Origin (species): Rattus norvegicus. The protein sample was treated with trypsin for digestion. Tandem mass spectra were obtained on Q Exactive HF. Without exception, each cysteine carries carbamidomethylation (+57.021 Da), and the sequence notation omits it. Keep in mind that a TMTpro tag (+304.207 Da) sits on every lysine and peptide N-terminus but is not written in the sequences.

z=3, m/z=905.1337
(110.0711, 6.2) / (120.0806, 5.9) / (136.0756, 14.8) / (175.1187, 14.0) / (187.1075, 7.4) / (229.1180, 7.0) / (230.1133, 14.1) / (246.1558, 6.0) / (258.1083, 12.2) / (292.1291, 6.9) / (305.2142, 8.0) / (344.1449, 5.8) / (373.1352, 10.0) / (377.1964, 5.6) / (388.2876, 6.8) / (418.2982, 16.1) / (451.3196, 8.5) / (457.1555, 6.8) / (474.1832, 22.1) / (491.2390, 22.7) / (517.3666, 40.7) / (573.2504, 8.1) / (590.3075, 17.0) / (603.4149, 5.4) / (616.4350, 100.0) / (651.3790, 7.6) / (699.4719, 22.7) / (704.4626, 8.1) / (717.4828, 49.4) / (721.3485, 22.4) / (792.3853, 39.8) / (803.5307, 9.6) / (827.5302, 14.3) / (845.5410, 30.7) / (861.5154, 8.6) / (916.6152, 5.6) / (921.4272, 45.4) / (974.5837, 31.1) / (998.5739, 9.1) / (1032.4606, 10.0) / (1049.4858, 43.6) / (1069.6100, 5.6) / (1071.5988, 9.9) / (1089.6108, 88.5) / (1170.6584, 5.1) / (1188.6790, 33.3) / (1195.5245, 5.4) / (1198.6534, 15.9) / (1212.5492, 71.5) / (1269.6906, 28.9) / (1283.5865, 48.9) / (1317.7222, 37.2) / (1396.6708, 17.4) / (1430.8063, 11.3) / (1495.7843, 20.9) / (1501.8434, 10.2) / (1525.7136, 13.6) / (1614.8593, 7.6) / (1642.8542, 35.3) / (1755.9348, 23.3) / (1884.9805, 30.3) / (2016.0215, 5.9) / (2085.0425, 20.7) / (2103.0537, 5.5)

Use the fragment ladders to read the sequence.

Precursor at m/z 905.1337 and 3+, hence neutral mass 2712.379 Da.

We read the y series from the C-terminus, starting from water plus a proton (19.018):
y1 175.1187: +156.1009 = R
y2 246.1558: +71.0371 = A
y3 377.1964: +131.0406 = M
y4 491.2390: +114.0426 = N
y5 590.3075: +99.0685 = V
y6 721.3485: +131.0410 = M
y7 792.3853: +71.0368 = A
y8 921.4272: +129.0419 = E
y9 1049.4858: +128.0586 = Q
y10 1212.5492: +163.0634 = Y
y11 1283.5865: +71.0373 = A
y12 1396.6708: +113.0843 = L/I
y13 1525.7136: +129.0428 = E
Beyond the last y ion, up to the whole peptide (MH+): 1187.67 = a stretch that the mass alone does not identify

b series, read from the N-terminus, starting from a proton (1.007):
b1 418.2982: +417.2909 = L/I with the terminal +304.21
b2 517.3666: +99.0684 = V
b3 616.4350: +99.0684 = V
b4 717.4828: +101.0478 = T
b5 845.5410: +128.0582 = Q
b6 974.5837: +129.0427 = E
b7 1089.6108: +115.0271 = D
b8 1188.6790: +99.0682 = V
b9 1317.7222: +129.0432 = E
b10 1430.8063: +113.0841 = L/I
b11 1501.8434: +71.0371 = A

The match is the peptide LVVTQEDVELAYQEAMVNMAR. Its calculated mass is 2712.379 Da. Note that the steps do not separate L from I.

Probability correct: 99%
Labelled peaks: 175.1187 [y1+]; 246.1558 [y2+]; 377.1964 [y3+]; 491.2390 [y4+]; 590.3075 [y5+]; 721.3485 [y6+]; 792.3853 [y7+]; 921.4272 [y8+]; 1049.4858 [y9+]; 1212.5492 [y10+]; 1283.5865 [y11+]; 1396.6708 [y12+]; 1525.7136 [y13+]; 418.2982 [b1+]; 517.3666 [b2+]; 616.4350 [b3+]; 717.4828 [b4+]; 845.5410 [b5+]; 974.5837 [b6+]; 1089.6108 [b7+]; 1188.6790 [b8+]; 1317.7222 [b9+]; 1430.8063 [b10+]; 1501.8434 [b11+]; 1032.4606 [y9-NH3+]; 1195.5245 [y10-NH3+]; 699.4719 [b4-H2O+]; 827.5302 [b5-H2O+]; 1071.5988 [b7-H2O+]; 1170.6584 [b8-H2O+]; 229.1180 [internal-VE]; 230.1133 [internal-TQ]; 258.1083 [internal-QE]; 292.1291 [internal-YQ]; 344.1449 [internal-EDV]; 373.1352 [internal-QED]; 474.1832 [internal-TQED]; 136.0756 [Y immonium]; 305.2142 [whole tag]